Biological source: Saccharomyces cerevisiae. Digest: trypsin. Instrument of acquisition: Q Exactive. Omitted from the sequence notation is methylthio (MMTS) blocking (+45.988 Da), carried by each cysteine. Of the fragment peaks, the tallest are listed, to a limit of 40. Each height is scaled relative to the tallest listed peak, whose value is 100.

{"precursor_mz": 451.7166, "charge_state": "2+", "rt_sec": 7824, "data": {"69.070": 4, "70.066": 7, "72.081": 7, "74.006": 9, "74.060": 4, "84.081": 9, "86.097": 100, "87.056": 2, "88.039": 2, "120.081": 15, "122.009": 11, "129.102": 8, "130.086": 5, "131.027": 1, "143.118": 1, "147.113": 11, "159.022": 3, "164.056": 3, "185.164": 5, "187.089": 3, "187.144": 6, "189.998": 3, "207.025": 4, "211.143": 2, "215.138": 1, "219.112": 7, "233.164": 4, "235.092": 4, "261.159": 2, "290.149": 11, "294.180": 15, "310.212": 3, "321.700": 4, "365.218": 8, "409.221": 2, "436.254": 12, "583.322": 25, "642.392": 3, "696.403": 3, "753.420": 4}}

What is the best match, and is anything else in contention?
- CGIFAAFK (99%)

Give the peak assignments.
m/z 84.081: immonium K-NH3
m/z 86.097: immonium L/I
m/z 120.081: immonium F
m/z 122.009: a1
m/z 129.102: y1-H2O
m/z 130.086: y1-NH3
m/z 147.113: y1
m/z 207.025: b2
m/z 219.112: internal FA
m/z 233.164: internal IF-CO
m/z 261.159: internal IF
m/z 290.149: internal FAA
m/z 294.180: y2
m/z 365.218: y3
m/z 436.254: y4
m/z 583.322: y5
m/z 696.403: y6
m/z 753.420: y7

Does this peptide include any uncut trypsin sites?
It has none.

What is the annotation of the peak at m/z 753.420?
Assignment for m/z 753.420: y7, i.e. the last 7 residues (GIFAAFK), charge 1+.

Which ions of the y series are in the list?
y1, y2, y3, y4, y5, y6 and y7.

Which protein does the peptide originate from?
Asparagine synthetase [glutamine-hydrolyzing] 2 (ASN2, P49090), residues 2 to 9.